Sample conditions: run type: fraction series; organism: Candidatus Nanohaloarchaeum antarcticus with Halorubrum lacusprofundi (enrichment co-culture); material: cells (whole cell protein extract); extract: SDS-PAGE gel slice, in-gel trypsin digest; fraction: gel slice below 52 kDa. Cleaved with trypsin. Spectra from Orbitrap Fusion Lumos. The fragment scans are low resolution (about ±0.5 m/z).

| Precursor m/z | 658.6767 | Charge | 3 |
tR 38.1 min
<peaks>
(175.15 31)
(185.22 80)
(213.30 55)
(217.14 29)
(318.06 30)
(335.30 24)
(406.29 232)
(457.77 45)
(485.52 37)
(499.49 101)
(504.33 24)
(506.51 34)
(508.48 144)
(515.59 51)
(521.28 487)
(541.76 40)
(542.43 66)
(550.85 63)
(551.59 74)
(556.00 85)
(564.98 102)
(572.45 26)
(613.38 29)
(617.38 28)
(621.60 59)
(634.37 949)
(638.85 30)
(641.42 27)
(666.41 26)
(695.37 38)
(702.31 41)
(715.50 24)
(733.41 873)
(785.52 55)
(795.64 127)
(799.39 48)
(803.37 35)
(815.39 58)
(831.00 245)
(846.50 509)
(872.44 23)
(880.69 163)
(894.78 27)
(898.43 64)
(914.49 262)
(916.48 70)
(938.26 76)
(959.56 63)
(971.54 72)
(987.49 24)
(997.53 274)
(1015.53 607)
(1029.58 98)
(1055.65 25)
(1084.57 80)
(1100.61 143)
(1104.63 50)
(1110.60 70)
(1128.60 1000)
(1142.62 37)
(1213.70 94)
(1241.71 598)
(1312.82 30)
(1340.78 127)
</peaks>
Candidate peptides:
1. VLDREWDTLLVLDAC[Carbamidomethyl]R	0.99
PTMs: carbamidomethylation on C15
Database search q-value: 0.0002
Precursor neutral mass: 1973.008 Da
Order taken from the database: D3-E5
Labelled peaks: b9 = 1128.60, y5 = 634.37, y6 = 733.41, b8 = 1015.53, b10 = 1241.71, y7 = 846.50, y4 = 521.28, b8-18 = 997.53, b7 = 914.49, y3 = 406.29, b8^2+ = 508.48, a9 = 1100.61, b11 = 1340.78, b9^2+ = 564.98, b8-18^2+ = 499.49, a10 = 1213.70, b9-18^2+ = 556.00, a2 = 185.22, y15^2+ = 938.26, b9-18 = 1110.60, y8 = 959.56, b10^2+ = 621.60, b2 = 213.30, b6 = 799.39, b7^2+ = 457.77, y1 = 175.15, b5 = 613.38, y5-17 = 617.38, y4-17 = 504.33, y6-18 = 715.50, y2 = 335.30, y14-18^2+ = 872.44